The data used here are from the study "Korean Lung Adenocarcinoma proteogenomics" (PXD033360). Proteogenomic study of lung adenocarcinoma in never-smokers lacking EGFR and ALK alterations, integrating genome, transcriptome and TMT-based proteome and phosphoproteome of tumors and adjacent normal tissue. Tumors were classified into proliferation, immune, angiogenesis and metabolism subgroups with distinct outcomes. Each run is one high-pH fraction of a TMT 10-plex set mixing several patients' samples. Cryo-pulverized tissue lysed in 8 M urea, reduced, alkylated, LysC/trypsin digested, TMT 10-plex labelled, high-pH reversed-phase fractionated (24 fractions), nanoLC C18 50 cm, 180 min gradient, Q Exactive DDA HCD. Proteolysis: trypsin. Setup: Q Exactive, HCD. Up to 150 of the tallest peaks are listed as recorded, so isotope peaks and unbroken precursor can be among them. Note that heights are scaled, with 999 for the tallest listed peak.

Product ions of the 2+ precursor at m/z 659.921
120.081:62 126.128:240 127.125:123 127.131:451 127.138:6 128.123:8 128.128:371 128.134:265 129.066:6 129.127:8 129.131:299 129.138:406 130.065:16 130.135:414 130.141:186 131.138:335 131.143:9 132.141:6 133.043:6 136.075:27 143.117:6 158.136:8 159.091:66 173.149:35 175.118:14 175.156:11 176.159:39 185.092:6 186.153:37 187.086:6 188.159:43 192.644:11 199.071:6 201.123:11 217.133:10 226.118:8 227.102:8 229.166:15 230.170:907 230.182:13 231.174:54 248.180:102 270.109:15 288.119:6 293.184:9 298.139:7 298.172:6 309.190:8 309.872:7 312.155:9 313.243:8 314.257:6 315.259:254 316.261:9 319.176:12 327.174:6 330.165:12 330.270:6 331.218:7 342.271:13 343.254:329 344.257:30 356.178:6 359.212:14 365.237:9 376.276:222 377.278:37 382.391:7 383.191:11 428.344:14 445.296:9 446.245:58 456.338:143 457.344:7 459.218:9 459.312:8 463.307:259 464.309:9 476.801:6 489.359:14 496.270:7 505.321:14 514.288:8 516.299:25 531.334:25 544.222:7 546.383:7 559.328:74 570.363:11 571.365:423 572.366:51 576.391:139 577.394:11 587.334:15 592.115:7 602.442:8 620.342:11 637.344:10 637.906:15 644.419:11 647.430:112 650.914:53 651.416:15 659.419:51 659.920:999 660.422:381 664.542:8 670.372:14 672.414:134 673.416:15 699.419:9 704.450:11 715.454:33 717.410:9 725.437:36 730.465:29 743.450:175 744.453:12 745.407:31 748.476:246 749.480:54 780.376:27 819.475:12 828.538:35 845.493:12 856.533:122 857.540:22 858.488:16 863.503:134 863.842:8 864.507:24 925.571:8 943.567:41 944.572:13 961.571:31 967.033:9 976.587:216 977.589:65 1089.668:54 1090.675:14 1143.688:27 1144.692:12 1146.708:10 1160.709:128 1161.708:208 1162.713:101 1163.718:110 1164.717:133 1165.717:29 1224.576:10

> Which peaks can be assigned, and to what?
376.28 y1, 463.31 y2, 576.39 y3, 647.43 y4, 748.48 y5, 863.50 y6, 976.59 y7, 343.25 b1, 456.34 b2, 571.37 b3, 672.41 b4, 743.45 b5, 856.53 b6, 943.57 b7, 445.30 y2-18, 730.47 y5-18, 845.49 y6-18, 725.44 b5-18, 315.26 a1, 428.34 a2, 644.42 a4, 715.45 a5, 828.54 a6, 650.91 p-18(2+), 659.92 p(2+), 201.12 int. LS, 270.11 int. DTA-18, 288.12 int. DTA, 312.16 int. LDT-18, 330.17 int. LDT, 230.17 cleaved tag, 126.13 tag reporter, 127.13 tag reporter, 127.13 tag reporter, 127.14 tag reporter, 128.12 tag reporter, 128.13 tag reporter, 128.13 tag reporter, 129.13 tag reporter, 129.13 tag reporter, 129.14 tag reporter, 130.14 tag reporter, 130.14 tag reporter, 131.14 tag reporter, 131.14 tag reporter, 132.14 tag reporter isotope, 231.17 cleaved tag isotope, 316.26 a1 isotope, 344.26 b1 isotope, 377.28 y1 isotope, 457.34 b2 isotope, 464.31 y2 isotope, 572.37 b3 isotope, 577.39 y3 isotope, 651.42 p-18(2+) isotope, 660.42 p(2+) isotope, 673.42 b4 isotope, 744.45 b5 isotope, 749.48 y5 isotope, 857.54 b6 isotope, 864.51 y6 isotope, 944.57 b7 isotope, 977.59 y7 isotope

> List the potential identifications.
[TMT6plex]-ILDTALSK[TMT6plex], 0.99
Looks chimeric with: [TMT6plex]-ESIWLPFM[Oxidation]ETELHC[Carbamidomethyl]DEK[TMT6plex], 4+, precursor 660.33. Ions: 446.25 b2, 505.32 y2, 559.33 b3, 620.34 y3, 745.41 b4, 780.38 y4, 858.49 b5